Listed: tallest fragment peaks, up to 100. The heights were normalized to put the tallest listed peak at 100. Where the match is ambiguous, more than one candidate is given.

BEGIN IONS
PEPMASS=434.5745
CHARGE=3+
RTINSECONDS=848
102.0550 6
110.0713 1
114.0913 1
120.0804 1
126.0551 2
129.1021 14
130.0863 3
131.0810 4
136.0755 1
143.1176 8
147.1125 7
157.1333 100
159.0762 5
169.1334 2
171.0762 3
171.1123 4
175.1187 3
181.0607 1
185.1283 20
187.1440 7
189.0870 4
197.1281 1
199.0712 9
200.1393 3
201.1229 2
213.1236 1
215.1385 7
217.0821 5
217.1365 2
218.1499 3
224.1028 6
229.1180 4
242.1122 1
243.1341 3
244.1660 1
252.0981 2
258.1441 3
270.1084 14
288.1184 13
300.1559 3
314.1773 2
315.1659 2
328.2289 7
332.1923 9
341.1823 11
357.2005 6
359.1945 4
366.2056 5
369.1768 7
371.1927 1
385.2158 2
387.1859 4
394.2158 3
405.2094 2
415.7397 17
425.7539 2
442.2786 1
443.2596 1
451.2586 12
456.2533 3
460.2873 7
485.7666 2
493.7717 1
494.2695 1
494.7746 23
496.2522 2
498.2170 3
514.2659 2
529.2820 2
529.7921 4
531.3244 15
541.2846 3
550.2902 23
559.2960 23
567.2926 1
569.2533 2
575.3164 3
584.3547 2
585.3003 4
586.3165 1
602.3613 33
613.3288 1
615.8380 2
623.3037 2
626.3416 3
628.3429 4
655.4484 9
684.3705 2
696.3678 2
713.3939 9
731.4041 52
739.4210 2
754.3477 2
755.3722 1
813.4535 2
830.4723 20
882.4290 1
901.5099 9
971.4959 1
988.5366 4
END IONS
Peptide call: AIESAVEAAKNAK
P(correct): 0.99
Modified residues: none
Chemical formula: C55H96N16O20
Monoisotopic mass: 1300.6987 Da
Mass error: +2.3 ppm
Intensity explained: 79%
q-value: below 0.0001
From protein: Transketolase (Amuc_0530, B2UNZ8)
Residues: 234-246
Neutral mass: 1300.702 Da
Ions assigned: 102.06 is imm E, 129.10 is y1-H2O, 130.09 is y1-NH3, 131.08 is SA-CO internal, 143.12 is AV-CO internal, 147.11 is y1, 157.13 is a2, 159.08 is SA internal, 171.11 is AV internal, 185.13 is b2, 189.09 is ES-CO internal, 199.07 is ES-H2O internal, 200.14 is y2-H2O, 201.12 is y2-NH3, 215.14 is IE-CO internal, 217.08 is ES internal, 218.15 is y2, 229.12 is VE internal, 243.13 is IE internal, 258.14 is SAV internal, 270.11 is ESA-H2O internal, 288.12 is ESA internal, 300.16 is AVE internal, 315.17 is y3-NH3, 332.19 is y3, 357.20 is y7-H2O^2+, 366.21 is y7^2+, 371.19 is AVEA internal, 385.22 is AAKN internal, 387.19 is ESAV internal, 415.74 is y8^2+, 442.28 is y4-H2O, 443.26 is y4-NH3, 451.26 is y9^2+, 460.29 is y4, 485.77 is b10^2+, 494.77 is y10^2+, 531.32 is y5, 550.29 is y11-H2O^2+, 559.30 is y11^2+, 602.36 is y6, 615.84 is y12^2+, 713.39 is y7-H2O, 731.40 is y7, 813.45 is y8-NH3, 830.47 is y8, 901.51 is y9, 988.54 is y10

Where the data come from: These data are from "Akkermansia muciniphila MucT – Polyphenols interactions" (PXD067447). Material from Akkermansia muciniphila ATCC BAA-835 was analysed. Conditions of this sample: strain: MucT (ATCC BAA-835); material: cells; medium: basal medium; treatment: vehicle control; time: 21 h. Proteins were digested with trypsin. Instrument: Orbitrap Exploris 480 (fragmentation by HCD).